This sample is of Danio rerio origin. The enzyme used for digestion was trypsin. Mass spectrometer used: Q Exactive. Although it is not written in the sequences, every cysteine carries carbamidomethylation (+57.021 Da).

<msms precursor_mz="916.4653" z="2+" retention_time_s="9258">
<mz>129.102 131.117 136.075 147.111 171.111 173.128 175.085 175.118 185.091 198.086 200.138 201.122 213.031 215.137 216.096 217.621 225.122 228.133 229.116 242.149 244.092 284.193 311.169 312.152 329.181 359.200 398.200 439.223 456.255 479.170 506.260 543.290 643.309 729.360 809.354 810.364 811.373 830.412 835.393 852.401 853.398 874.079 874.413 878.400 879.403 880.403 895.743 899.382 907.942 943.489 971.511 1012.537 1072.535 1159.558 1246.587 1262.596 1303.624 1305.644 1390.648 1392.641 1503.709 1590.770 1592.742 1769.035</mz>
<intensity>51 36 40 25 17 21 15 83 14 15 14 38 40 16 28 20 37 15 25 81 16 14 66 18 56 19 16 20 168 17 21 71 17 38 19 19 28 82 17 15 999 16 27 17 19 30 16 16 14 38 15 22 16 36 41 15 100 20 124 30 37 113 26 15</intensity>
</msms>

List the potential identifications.
LQSLSGSSEITWSPPSR (99%)

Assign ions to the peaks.
y(1) 175.118
b(2)-NH3 225.122
b(2) 242.149
b(3)-H2O 311.169
b(3)-NH3 312.152
b(3) 329.181
y(3) 359.200
y(4)-NH3 439.223
y(4) 456.255
y(5) 543.290
y(12)-H2O++ 643.309
y(6) 729.360
y(7) 830.412
precursor-NH3++ 907.942
y(8) 943.489
y(9) 1072.535
y(10) 1159.558
y(11) 1246.587
y(12) 1303.624
y(13) 1390.648
y(15) 1590.770